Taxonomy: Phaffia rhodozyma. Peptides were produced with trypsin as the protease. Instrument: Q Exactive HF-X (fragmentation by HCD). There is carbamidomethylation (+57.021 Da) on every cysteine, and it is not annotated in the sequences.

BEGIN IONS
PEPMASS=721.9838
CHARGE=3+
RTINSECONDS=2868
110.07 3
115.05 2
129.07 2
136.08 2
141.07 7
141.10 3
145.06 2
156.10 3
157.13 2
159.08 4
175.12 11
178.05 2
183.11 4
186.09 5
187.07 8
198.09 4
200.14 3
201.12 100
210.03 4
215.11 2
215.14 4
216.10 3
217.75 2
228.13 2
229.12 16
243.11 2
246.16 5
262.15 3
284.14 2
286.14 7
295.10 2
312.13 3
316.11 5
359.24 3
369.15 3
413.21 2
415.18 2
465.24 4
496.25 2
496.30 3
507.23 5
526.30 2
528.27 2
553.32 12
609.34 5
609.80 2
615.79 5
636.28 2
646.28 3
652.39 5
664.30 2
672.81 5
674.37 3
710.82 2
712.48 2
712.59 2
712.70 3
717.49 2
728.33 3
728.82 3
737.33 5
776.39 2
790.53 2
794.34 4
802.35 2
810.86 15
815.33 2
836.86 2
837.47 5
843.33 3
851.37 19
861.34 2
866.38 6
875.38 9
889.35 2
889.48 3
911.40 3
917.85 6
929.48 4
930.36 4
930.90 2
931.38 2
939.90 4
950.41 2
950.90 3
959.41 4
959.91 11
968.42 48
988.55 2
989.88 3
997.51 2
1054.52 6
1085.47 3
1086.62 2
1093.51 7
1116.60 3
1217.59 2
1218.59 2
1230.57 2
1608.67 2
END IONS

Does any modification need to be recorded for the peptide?
Yes (a diglycine remnant of ubiquitin on K10).

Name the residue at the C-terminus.
Arginine, i.e. R.

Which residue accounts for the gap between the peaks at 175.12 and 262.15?
The gap amounts to 87.03; the matching residue is serine (S) at residue mass 87.03.

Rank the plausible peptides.
DIGEEFENHK(+114.04)GASENMSR
Confidence in the match: very strong, 99%

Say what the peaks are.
[(201.12, "a2"), (968.42, "y16++"), (851.37, "y8"), (229.12, "b2"), (810.86, "y13++"), (959.91, "y16-NH3++"), (175.12, "y1"), (875.38, "y14++"), (187.07, "int GE"), (141.07, "int AS-H2O"), (1093.51, "y9"), (286.14, "b3"), (866.38, "y14-H2O++"), (507.23, "y4"), (615.79, "y10++"), (316.11, "int GEE"), (672.81, "y11++"), (737.33, "y12++"), (959.41, "y16-H2O++"), (939.90, "y15++"), (198.09, "int GAS-H2O"), (159.08, "int AS"), (794.34, "y7"), (728.82, "y12-NH3++"), (110.07, "immonium H"), (216.10, "int GAS"), (728.33, "y12-H2O++"), (262.15, "y2"), (129.07, "int GA"), (1230.57, "y10"), (415.18, "b4"), (636.28, "y5"), (930.90, "y15-H2O++"), (802.35, "y13-NH3++"), (664.30, "y11-NH3++")]

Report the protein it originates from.
Actin filament-coating protein tropomyosin (A0A0F7SF62), residues 69 to 86.

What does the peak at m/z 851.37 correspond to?
What appears at m/z 851.37 is y8, namely the last 8 residues (GASENMSR), charge 1+.

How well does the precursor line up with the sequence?
We calculate m/z 721.9835, so the error is +0.4 ppm.

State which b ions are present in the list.
b2, b3 and b4.